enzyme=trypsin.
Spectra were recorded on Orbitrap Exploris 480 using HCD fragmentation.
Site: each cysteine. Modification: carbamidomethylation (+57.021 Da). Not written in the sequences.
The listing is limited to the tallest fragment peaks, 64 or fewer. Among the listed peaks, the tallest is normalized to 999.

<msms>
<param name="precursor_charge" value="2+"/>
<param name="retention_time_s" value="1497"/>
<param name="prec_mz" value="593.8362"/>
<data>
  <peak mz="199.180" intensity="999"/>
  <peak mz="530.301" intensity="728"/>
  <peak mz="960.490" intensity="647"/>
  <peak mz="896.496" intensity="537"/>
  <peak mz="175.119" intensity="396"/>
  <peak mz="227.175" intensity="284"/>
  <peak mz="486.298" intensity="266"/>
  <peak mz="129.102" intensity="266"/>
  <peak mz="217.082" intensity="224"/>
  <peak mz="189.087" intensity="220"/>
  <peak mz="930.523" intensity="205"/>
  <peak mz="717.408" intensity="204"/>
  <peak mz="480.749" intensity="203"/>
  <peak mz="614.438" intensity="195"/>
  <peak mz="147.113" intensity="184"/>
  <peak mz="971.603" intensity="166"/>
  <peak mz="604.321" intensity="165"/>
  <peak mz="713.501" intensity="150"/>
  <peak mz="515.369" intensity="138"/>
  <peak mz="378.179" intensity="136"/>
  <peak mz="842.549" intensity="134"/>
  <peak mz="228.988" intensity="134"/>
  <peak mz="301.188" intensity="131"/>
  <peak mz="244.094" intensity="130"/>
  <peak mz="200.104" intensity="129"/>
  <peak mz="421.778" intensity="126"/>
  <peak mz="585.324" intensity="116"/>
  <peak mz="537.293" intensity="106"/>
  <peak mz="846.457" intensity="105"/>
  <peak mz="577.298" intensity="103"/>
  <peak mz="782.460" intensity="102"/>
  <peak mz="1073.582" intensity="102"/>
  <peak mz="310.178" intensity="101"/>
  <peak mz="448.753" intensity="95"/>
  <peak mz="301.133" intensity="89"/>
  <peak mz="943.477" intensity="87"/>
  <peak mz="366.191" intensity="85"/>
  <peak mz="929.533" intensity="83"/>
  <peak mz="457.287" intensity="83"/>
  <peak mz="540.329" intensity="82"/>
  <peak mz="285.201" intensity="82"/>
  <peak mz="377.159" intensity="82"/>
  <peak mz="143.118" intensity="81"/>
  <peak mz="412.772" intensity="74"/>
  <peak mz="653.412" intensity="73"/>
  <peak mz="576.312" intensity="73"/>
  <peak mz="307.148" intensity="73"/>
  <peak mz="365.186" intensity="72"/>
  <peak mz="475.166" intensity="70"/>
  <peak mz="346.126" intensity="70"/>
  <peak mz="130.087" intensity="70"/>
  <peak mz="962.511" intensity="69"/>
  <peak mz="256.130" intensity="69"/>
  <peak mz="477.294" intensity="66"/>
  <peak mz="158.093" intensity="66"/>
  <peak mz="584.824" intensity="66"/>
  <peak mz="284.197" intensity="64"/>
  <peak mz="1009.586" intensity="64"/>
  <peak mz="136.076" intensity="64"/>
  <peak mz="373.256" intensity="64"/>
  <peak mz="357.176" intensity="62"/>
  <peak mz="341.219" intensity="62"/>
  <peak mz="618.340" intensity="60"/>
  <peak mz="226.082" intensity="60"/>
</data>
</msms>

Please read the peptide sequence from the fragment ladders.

The precursor's neutral mass is 1185.658 Da, given m/z 593.8362 and charge 2+.

Reading from the C-terminal end, the y series starts at water plus a proton (19.018):
y1 147.113: +128.095 = K
y3 301.188: +154.075 = a gap that may be G + P (this step gives no order)
y4 457.287: +156.099 = R
y5 604.321: +147.034 = M(+15.99)
y6 717.408: +113.087 = L/I
y7 846.457: +129.049 = E
y8 960.490: +114.033 = N
y9 1073.582: +113.092 = L/I
Remainder from the last y ion to MH+: 113.08 = L/I

The b series is read from the N-terminus and starts from a proton (1.007):
b2 227.175: +226.168 = a gap consistent with L/I + L/I
b3 341.219: +114.044 = N

These singly charged ions give only part of the sequence: LLNELM(ox)R[gap 154.075]K. L is written for L/I.

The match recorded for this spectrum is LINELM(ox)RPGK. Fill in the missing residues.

154.075 = PG (calculated 154.074)
Whole peptide: calculated 1185.654 Da, measured 1185.658.

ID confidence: 0.99
Identified fragments:
a2+	199.180
y8+	960.490
y8-CH4SO+	896.496
b2+	227.175
y1-H2O+	129.102
y6+	717.408
y8++	480.749
y1+	147.113
y5+	604.321
y3+	301.188
p-NH3++	585.324
y9++	537.293
y7+	846.457
y9+	1073.582
y8-CH4SO++	448.753
y8-NH3+	943.477
y4+	457.287
y5-CH4SO+	540.329
y6-CH4SO+	653.412
y1-NH3+	130.087
p-H2O++	584.824
y9-CH4SO+	1009.586
internal INE	357.176
b3+	341.219